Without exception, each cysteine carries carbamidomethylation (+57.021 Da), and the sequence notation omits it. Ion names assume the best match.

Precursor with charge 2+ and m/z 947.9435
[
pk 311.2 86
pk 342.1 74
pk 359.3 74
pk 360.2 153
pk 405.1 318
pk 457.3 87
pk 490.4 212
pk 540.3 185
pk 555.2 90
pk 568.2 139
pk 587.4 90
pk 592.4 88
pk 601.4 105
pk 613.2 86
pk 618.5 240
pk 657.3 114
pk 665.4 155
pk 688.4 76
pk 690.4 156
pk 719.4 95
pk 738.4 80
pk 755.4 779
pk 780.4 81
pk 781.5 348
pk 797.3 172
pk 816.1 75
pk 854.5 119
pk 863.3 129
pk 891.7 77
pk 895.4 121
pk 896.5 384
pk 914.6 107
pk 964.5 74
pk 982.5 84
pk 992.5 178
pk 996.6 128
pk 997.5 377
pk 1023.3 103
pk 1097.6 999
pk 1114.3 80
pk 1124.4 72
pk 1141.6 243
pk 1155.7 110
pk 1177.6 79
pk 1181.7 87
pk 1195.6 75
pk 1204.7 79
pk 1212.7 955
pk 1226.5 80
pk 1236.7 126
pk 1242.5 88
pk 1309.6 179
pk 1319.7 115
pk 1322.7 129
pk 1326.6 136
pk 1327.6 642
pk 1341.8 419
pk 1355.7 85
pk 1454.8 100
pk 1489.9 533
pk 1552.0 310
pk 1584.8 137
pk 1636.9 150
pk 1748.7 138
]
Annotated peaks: y3 359.3; y4 490.4; y5 618.5; y6 781.5; y7 895.4; y8 996.6; y9 1097.6; y10 1212.7; y11 1326.6; y12 1489.9; y13 1636.9; y14^2 854.5; b3 405.1; b4 568.2; b6 797.3; y3-NH3 342.1; y5-NH3 601.4; y10-NH3 1195.6; y11-NH3 1309.6; b5-NH3 665.4; b6-NH3 780.4; b8-NH3 982.5; a4 540.3
Call: WAFYNDTTNYQMLVK as its M+1 isotope 0.70; WAFYN(+0.98)DTTNYQMLVK 0.15
Either deamidation, or the instrument picked a heavier isotope.
Protein match: Calpain-like cysteine peptidase, putative (CGC20_38485, E9BBX4)
Residues: 41-55
Species: Leishmania donovani
Neutral mass: 1893.872 Da (M+1 peak)

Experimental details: The sample was taken from Leishmania donovani. Sample details: strain: HU3; material: promastigote cells; time: mid-logarithmic growth phase; medium: RPMI with 10% fetal bovine serum and hemin. For digestion, trypsin was used. Acquired on LTQ Orbitrap Velos. Fragment masses are of low resolution, good to about 0.5 m/z.